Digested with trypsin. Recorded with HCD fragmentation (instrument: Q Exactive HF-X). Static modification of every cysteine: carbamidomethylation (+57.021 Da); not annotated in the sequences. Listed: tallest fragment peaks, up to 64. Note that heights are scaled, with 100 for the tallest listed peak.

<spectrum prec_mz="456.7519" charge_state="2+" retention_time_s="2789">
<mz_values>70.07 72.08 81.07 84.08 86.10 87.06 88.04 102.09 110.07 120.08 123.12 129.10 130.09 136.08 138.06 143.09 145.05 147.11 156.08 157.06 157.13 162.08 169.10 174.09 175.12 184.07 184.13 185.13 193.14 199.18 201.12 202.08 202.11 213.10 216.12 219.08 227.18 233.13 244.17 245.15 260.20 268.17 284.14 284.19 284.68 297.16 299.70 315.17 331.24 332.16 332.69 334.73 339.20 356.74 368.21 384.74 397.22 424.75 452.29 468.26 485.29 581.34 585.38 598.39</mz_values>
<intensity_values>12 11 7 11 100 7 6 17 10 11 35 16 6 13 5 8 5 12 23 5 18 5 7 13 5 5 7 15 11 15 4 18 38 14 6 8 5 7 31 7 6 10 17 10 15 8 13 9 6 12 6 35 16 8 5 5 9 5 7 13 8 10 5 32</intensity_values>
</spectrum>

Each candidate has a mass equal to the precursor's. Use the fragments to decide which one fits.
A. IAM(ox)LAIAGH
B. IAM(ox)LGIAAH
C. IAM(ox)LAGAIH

A, IAM(ox)LAIAGH. Tally of matched b and y ions: 8 for A, 5 for B and 6 for C.

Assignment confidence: secure, 99%
Ion assignments: 156.08: y1 | 213.10: y2 | 284.14: y3 | 397.22: y4 | 468.26: y5 | 581.34: y6 | 185.13: b2 | 332.16: b3 | 268.17: b3-CH4SO | 452.29: b5-CH4SO | 157.13: a2 | 424.75: precursor-CH4SO^2 | 86.10: L/I immonium | 110.07: H immonium